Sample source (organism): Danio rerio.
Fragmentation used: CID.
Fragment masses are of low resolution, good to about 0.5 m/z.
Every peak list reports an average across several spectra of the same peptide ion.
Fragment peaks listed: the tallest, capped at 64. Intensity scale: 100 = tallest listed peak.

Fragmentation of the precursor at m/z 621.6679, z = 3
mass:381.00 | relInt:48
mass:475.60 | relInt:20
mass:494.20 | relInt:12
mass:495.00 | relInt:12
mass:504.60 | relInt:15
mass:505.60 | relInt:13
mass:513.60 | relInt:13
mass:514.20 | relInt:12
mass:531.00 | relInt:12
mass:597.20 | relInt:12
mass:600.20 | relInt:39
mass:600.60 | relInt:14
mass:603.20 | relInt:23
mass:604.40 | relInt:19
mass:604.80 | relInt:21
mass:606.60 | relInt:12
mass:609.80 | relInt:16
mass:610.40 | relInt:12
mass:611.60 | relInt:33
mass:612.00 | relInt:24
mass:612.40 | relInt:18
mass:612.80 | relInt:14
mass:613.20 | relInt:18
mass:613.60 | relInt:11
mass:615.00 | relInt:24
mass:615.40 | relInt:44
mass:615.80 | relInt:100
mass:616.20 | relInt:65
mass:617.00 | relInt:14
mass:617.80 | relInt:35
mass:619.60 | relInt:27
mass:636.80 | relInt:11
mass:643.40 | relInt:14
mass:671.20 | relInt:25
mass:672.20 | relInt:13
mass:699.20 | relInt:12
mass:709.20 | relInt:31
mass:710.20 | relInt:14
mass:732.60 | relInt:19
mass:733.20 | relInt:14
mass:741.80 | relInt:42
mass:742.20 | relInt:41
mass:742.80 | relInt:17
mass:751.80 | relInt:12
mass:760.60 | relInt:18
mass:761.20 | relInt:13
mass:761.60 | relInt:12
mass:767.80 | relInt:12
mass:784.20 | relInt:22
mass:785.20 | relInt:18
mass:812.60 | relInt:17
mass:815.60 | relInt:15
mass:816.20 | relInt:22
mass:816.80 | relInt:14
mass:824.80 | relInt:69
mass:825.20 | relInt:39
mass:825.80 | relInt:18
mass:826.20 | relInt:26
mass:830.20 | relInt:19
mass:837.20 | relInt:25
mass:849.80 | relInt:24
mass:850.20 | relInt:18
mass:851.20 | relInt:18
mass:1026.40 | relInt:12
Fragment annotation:
* 381.00 = y3 +SM[Oxidation]K
* 494.20 = y4 +L
* 709.20 = y6 +SQ
* 837.20 = y7 +Q
* 475.60 = y8(2+) +L
* 824.80 = y14(2+)
* 671.20 = b6
* 1026.40 = b9 +IEL
* 513.60 = b9(2+)
* 741.80 = b13(2+)
* 615.80 = prec-H2O(3+)
* 672.20 = b6 isotope
* 710.20 = y6 isotope
Assignment: TLQSLQIELQSQLSM[Oxidation]K, firm
Mods: oxidation on M15
Chemical formula: C79H139N21O28S
Explained intensity: 29%